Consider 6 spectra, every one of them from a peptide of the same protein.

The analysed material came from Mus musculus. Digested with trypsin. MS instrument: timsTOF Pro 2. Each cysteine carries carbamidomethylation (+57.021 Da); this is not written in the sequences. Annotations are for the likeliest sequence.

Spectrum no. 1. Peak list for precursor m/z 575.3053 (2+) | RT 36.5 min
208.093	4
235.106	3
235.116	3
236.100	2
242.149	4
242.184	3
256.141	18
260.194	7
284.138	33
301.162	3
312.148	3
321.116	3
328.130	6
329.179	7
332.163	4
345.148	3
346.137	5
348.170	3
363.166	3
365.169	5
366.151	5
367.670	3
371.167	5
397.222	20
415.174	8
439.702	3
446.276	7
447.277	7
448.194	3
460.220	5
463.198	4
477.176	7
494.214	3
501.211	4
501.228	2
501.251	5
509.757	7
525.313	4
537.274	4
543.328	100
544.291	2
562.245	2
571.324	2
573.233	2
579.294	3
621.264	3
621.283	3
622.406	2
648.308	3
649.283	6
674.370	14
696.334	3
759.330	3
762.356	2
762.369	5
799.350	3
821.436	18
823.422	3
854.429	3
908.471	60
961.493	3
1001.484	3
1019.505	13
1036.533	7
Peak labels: 543.328 -> y_4, 908.471 -> y_7, 284.138 -> int. PW, 397.222 -> int. PWI, 821.436 -> y_6, 674.370 -> y_5, 1019.505 -> y_8-NH3, 329.179 -> b_3, 260.194 -> y_2, 446.276 -> y_3, 509.757 -> y_8-H2O 2+, 1036.533 -> y_8, 366.151 -> int. SFM, 463.198 -> int. SFMP, 242.149 -> b_2, 363.166 -> int. QSF, 242.184 -> y_2-H2O, 235.106 -> int. SF, 562.245 -> int. FMPW
Putative peptide: IQSFMPWIK
Confidence in the match: 0.99
Next best: n/a

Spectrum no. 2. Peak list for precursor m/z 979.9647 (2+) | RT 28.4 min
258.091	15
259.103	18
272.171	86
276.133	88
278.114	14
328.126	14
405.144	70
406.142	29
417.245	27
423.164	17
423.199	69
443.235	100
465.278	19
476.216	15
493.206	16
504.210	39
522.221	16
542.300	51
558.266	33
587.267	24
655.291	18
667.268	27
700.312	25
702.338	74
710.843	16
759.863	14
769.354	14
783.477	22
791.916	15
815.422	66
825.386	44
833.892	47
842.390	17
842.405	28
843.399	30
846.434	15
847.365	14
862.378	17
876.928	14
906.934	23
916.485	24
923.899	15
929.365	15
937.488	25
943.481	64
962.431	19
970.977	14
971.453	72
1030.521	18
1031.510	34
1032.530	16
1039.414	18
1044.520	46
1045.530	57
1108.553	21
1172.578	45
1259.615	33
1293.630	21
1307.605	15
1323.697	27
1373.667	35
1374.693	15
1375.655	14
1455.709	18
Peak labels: 443.235 -> y_4, 276.133 -> b_2, 272.171 -> y_2, 702.338 -> y_6, 971.453 -> parent-NH3 2+, 423.199 -> b_3, 815.422 -> y_7, 943.481 -> y_8, 1045.530 -> y_9 M+1, 542.300 -> y_5, 833.892 -> y_14-NH3 2+, 1044.520 -> y_9, 1172.578 -> y_10, 1373.667 -> y_12, 1259.615 -> y_11, 842.405 -> y_14 2+, 700.312 -> b_5, 259.103 -> b_2-NH3, 493.206 -> int. YNSQ, 278.114 -> int. YN, 759.863 -> y_13-H2O 2+
Putative peptide: FQFYNSQTQICVGNPR
Confidence in the match: 0.99
Next best: n/a

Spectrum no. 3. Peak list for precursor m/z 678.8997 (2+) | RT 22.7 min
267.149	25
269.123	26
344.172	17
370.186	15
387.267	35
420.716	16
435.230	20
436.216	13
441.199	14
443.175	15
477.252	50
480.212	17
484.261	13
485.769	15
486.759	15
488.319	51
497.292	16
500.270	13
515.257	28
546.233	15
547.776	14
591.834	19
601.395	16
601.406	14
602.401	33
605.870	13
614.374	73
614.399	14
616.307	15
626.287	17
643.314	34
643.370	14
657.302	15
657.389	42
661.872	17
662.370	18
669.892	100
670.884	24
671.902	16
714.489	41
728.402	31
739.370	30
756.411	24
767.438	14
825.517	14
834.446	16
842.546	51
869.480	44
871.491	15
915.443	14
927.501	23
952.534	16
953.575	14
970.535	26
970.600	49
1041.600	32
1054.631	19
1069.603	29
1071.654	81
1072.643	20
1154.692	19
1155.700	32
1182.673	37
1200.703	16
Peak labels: 669.892 -> parent-H2O 2+, 1071.654 -> y_9, 614.374 -> y_10 2+, 488.319 -> y_4, 842.546 -> y_7, 477.252 -> b_8-NH3 2+, 970.600 -> y_8, 869.480 -> b_7, 714.489 -> y_6, 1182.673 -> b_10, 387.267 -> y_3, 643.314 -> b_5, 1041.600 -> a_9, 728.402 -> a_6, 739.370 -> b_6-NH3, 1069.603 -> b_9, 515.257 -> b_4, 269.123 -> b_2-NH3, 970.535 -> b_8, 756.411 -> b_6, 1054.631 -> y_9-NH3, 1154.692 -> a_10, 591.834 -> b_10 2+, 626.287 -> b_5-NH3, 952.534 -> b_8-H2O, 370.186 -> b_6-NH3 2+, 485.769 -> b_8 2+, 825.517 -> y_7-NH3, 601.406 -> y_5, 953.575 -> y_8-NH3, 605.870 -> y_10-NH3 2+
Putative peptide: ERTQQLITVLR
Confidence in the match: 0.99
Next best: n/a

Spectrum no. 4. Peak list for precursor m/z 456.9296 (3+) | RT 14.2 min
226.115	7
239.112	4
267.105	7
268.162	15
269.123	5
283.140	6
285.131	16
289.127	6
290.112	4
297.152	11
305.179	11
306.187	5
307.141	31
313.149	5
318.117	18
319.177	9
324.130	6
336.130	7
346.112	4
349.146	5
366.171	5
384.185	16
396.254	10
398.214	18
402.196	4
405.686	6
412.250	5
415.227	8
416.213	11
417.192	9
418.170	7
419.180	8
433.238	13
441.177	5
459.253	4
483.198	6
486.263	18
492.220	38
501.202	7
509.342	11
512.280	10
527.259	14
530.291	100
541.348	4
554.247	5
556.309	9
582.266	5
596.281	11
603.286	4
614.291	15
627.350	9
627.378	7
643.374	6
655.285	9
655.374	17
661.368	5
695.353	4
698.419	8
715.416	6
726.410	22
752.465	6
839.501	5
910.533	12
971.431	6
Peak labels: 530.291 -> y_5, 726.410 -> b_8, 655.374 -> b_7, 384.185 -> int. PQAS, 268.162 -> int. PVA, 433.238 -> y_4, 910.533 -> y_9, 297.152 -> int. PQA, 305.179 -> y_3, 416.213 -> y_4-NH3, 512.280 -> y_5-H2O, 556.309 -> b_6, 415.227 -> y_4-H2O, 698.419 -> a_8, 627.378 -> a_7, 643.374 -> y_6, 313.149 -> b_4-H2O, 839.501 -> b_9, 459.253 -> b_5
Putative peptide: SGSVKPVALPQASK
Confidence in the match: 0.99
Next best: n/a

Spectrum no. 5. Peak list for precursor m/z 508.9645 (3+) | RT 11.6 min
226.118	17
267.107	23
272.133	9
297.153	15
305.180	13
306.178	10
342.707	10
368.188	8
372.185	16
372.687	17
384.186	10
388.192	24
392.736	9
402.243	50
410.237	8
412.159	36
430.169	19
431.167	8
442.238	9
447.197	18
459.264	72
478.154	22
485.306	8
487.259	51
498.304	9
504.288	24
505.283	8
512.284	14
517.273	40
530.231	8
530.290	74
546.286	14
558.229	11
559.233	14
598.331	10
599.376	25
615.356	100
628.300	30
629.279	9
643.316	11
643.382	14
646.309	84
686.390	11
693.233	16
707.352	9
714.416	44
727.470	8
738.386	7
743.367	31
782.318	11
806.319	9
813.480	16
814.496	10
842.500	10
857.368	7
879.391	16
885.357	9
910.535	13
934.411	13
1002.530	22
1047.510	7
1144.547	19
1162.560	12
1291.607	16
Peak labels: 615.356 -> b_6, 530.290 -> y_5, 459.264 -> a_5, 487.259 -> b_5, 714.416 -> y_7, 388.192 -> b_4, 813.480 -> y_8, 297.153 -> int. PQA, 512.284 -> y_5-H2O, 643.382 -> y_6, 305.180 -> y_3, 910.535 -> y_9, 598.331 -> b_6-NH3, 384.186 -> int. PQAS, 498.304 -> b_10 2+, 410.237 -> int. ALPQ
Putative peptide: RSGSVKPVALPQASK
Confidence in the match: 0.99
Next best: n/a

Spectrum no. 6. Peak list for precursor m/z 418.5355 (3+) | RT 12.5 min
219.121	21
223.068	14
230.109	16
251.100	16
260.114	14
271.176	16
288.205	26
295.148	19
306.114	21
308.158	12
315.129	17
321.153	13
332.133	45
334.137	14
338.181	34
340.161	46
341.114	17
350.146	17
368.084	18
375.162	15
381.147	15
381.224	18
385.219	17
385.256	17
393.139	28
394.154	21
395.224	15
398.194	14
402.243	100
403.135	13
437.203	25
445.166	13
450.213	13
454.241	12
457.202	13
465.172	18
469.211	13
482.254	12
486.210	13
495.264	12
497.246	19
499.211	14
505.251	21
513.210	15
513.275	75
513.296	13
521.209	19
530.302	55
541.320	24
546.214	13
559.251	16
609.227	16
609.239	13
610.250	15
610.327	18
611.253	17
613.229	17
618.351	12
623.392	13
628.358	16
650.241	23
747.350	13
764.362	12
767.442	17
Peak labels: 402.243 -> y_3, 513.275 -> y_4-NH3, 530.302 -> y_4, 340.161 -> int. NPQ, 332.133 -> b_3-H2O, 393.139 -> int. DYN, 288.205 -> y_2, 610.327 -> y_5-NH3, 385.219 -> y_3-NH3, 350.146 -> b_3, 271.176 -> y_2-NH3, 513.210 -> b_4, 609.239 -> b_5-H2O
Putative peptide: HPDYNPQNIR
Confidence in the match: 0.99
Next best: n/a

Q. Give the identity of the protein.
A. Cathepsin G (Ctsg, P28293).

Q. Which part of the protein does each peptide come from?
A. ERTQQLITVLR (83-93), HPDYNPQNIR (97-106), RSGSVKPVALPQASK (120-134), SGSVKPVALPQASK (121-134), FQFYNSQTQICVGNPR (176-191), IQSFMPWIK (231-239).

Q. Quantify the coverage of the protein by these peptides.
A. 61 of 261 amino acid residues (23%).